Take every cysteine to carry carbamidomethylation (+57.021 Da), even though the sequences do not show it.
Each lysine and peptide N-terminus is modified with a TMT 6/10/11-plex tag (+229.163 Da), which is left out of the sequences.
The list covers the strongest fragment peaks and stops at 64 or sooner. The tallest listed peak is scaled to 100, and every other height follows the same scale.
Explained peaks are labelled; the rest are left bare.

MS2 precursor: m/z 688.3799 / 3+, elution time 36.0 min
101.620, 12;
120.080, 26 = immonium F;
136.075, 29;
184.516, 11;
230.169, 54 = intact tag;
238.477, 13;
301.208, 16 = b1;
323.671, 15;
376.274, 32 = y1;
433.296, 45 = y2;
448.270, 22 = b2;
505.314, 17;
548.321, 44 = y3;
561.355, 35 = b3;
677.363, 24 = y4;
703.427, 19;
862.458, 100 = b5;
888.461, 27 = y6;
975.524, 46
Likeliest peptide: AFIWDLISPNEN(+0.98)GK (confident)
Elemental formula: C90[13C]8H149N19[15N]2O27
Calculated monoisotopic mass: 2062.1141 Da
Precursor error: +1.8 ppm
Share of listed intensity explained: 72%
Bond coverage: 9 of 13
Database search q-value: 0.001
Observed mass: 2062.118 Da
Stretches of unproven order: W4-D5, L6-S8, P9-N10

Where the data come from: The sample is from Gallus gallus. The study examines how reticuloendotheliosis virus infection changes the proteome of the chicken bursa of Fabricius over time. Uninfected control chickens were compared with chickens 7, 14, 21 and 28 days after intraperitoneal infection, three chickens per group, using TMT labelling with all groups pooled in each multiplexed set. Conditions of this sample: strain: specific-pathogen-free chicken; material: bursa of Fabricius; fraction: 5. The proteins were cleaved with trypsin. Setup: Q Exactive Plus, HCD.